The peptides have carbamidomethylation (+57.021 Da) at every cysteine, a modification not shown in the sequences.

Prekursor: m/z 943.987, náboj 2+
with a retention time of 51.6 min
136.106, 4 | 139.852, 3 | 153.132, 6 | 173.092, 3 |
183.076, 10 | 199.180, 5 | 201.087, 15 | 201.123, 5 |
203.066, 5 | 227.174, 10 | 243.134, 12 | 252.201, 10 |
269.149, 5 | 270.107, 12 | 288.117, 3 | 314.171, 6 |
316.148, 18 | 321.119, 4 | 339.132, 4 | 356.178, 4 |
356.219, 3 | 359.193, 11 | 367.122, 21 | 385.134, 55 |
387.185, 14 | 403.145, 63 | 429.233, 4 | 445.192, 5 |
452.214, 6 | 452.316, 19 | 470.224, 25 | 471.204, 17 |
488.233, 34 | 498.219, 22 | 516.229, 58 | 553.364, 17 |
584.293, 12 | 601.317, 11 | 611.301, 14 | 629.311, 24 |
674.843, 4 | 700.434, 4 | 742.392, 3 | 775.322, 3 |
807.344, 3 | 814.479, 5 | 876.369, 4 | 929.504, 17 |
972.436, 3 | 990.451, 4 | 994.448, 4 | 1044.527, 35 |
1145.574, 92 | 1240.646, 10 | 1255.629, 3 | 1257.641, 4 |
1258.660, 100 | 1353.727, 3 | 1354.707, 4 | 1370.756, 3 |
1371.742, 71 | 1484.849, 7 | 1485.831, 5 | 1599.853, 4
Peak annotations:
- 153.132: y1
- 252.201: y2
- 452.316: y4
- 553.364: y5
- 700.434: y6
- 814.479: y7
- 929.504: y8
- 1044.527: y9
- 1145.574: y10
- 1258.660: y11
- 1371.742: y12
- 1599.853: y14
- 201.087: b2
- 288.117: b3
- 403.145: b4
- 516.229: b5
- 629.311: b6
- 742.392: b7
- 136.106: y1-NH3
- 1240.646: y11-H2O
- 1353.727: y12-H2O
- 1354.707: y12-NH3
- 183.076: b2-H2O
- 270.107: b3-H2O
- 385.134: b4-H2O
- 498.219: b5-H2O
- 611.301: b6-H2O
- 173.092: a2
- 488.233: a5
- 601.317: a6
- 199.180: int(II-CO)
- 201.123: int(SI)
- 203.066: int(SD)
- 227.174: int(II)
- 316.148: int(SDI)
- 387.185: int(ASDI)
- 429.233: int(SDII)
- 445.192: int(LTDD)
Possible peptides:
1) EASDIILTDDNFTSIVK(+6.02) (99%)
PTMs: a heavy SILAC label on K17 | Chemical formula: C76[13C]6H133N19O31 | Theoretical neutral mass: 1885.9616 Da | Backbone bonds with an ion: 14 of 16 | Precursor neutral mass: 1885.959 Da | Stretches of unproven order: E1-A2, S14-I15

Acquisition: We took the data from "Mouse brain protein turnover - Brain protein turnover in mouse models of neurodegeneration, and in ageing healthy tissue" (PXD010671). The material is from Mus musculus. The sample: medium: heavy lysine (13C6-lysine) diet. The proteins had been digested by trypsin. Data were collected with HCD fragmentation on Q Exactive.